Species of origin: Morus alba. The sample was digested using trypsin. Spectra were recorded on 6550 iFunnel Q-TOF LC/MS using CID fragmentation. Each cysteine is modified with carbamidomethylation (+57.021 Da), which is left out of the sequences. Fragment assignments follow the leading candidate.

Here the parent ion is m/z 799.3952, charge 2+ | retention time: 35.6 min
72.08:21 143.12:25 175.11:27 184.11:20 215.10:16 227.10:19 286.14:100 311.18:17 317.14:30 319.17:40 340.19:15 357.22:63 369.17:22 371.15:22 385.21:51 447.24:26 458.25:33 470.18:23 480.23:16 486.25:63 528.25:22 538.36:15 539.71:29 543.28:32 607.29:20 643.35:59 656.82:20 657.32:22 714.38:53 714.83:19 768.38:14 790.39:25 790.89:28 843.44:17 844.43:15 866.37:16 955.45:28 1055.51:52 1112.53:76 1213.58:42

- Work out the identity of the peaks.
  286.14 b3, 1112.53 y11, 486.25 b5, 643.35 y6, 714.38 y7, 1055.51 y10, 385.21 b4, 1213.58 y12, 319.17 y3, 543.28 b6, 790.89 prec-NH3 2+, 955.45 b10, 447.24 y4, 143.12 a2, 790.39 prec-H2O 2+, 657.32 y13 2+ 13C, 72.08 V immonium, 607.29 y12 2+, 656.82 y13 2+, 843.44 y8, 866.37 b9-H2O, 215.10 int(VD)

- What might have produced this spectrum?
  AVDVTGPDEAPVQGSR (99%)

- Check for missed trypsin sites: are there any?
  It has none.

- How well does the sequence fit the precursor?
  Error +0.9 ppm vs. calculated m/z 799.3945.